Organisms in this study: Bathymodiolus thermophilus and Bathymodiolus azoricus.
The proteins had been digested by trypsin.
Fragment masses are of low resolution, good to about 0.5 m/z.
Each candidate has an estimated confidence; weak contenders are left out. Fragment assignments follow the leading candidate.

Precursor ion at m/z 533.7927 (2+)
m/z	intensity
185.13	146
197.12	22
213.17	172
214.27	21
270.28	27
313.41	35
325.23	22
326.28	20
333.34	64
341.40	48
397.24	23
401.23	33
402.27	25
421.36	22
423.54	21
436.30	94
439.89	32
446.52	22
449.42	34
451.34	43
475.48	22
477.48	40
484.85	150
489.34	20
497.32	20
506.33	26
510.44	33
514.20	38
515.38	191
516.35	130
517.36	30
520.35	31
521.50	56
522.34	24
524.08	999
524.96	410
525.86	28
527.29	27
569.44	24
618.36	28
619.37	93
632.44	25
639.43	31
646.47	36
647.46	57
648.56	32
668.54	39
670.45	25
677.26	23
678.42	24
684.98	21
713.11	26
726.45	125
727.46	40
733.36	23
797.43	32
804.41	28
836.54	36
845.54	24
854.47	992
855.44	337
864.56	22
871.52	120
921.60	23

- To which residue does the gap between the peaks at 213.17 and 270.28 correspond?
  Between the peaks lies a gap of 57.11, matching glycine (G), for which the residue mass is 57.02.

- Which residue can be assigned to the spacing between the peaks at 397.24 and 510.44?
  Taking the difference yields 113.20, in agreement with leucine or isoleucine (L/I), residue mass 113.08.

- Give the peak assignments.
  y8 at 854.47 | y8+i at 855.44 | b2 at 213.17 | a2 at 185.13 | y6 at 726.45 | b4 at 341.40 | y6+i at 727.46 | y8-H2O at 836.54 | y4 at 510.44 | y7 at 797.43 | y5 at 639.43 | b3 at 270.28 | b7 at 670.45 | y3 at 397.24

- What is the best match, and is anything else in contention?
  LVGASELYSK
How sure: 99%
Competing matches: n/a

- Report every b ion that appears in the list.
  b2, b3, b4 and b7.